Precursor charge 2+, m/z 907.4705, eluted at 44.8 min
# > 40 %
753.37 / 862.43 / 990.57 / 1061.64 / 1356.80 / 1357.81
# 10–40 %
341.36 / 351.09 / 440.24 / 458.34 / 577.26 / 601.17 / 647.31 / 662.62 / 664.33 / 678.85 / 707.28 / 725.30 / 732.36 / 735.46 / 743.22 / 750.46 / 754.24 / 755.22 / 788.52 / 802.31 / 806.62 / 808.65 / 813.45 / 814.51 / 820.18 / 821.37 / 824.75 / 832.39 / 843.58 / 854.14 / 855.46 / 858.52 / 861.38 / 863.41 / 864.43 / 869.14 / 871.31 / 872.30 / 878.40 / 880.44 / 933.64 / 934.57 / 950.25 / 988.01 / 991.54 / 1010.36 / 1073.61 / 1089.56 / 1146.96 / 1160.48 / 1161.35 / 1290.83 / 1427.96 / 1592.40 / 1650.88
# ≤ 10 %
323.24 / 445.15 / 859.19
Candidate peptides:
  SVVTAPVVAGAPEC(cam)ESIK (prob. 99%)
Cleavages seen: 7 of 17 | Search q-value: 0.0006 | Protein match: Uncharacterized protein (TCDM_02643, V5BQQ6) | Residues: 531-548 | Protein's organism: Trypanosoma cruzi | Residues the ladder does not order: S1-T4, P6-V7, P12-K18
Ions assigned:
  440.24 b(5)-H2O
  458.34 b(5)
  678.85 y(13)++
  735.46 b(8)-H2O
  753.37 b(8)
  754.24 b(8) 13C
  806.62 b(9)-H2O
  862.43 y(7)
  863.41 y(7) 13C
  933.64 y(8)
  934.57 b(11)-H2O
  990.57 y(9)
  991.54 y(9) 13C
  1061.64 y(10)
  1160.48 y(11)
  1161.35 y(11) 13C
  1356.80 y(13)
  1357.81 y(13) 13C
  1427.96 y(14)

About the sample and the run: The sample originates from Trypanosoma cruzi Dm28c. Affinity-purified proteins were run into 4–12% NuPAGE gel, silver-stained, excised and digested in-gel with trypsin; peptides were analysed by nano LC-MS/MS on C18 with an Orbitrap (data-dependent CID). The sample: strain: Dm28c; treatment: pull-down bait TceIF4AIII. Peptides were generated by digestion with trypsin. The instrument in this experiment was LTQ Orbitrap XL ETD. Low-resolution MS/MS; allow 0.5 m/z on fragment masses.